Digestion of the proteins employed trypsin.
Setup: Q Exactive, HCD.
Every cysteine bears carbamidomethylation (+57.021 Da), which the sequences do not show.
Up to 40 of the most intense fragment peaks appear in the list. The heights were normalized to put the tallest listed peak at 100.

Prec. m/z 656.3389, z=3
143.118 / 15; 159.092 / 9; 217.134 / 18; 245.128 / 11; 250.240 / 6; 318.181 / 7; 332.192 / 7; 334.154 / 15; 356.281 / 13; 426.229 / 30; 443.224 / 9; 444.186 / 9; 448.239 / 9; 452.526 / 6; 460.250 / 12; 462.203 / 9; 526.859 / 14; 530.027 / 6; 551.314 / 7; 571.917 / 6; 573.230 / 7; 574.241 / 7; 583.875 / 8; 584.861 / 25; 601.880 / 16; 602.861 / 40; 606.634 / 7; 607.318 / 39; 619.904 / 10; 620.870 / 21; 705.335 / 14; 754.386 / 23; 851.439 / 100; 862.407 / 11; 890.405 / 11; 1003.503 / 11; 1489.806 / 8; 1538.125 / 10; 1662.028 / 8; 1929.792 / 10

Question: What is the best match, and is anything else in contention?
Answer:
1. GIFWQEEIIPFFQNAK: 99%

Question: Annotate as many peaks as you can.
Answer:
a2: 143.118
W immonium: 159.092
PF-CO internal: 217.134
PF internal: 245.128
b3: 318.181
y3: 332.192
FW internal: 334.154
y4-NH3: 443.224
WQE internal: 444.186
y4: 460.250
WQEE internal: 573.230
y5: 607.318
PFFQNA internal: 705.335
y6: 754.386
y7: 851.439
a7: 862.407
b7: 890.405

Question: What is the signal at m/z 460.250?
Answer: The peak at m/z 460.250 belongs to y4, i.e. the last 4 residues (QNAK), charge 1+.

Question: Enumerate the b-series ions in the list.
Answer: b3 and b7.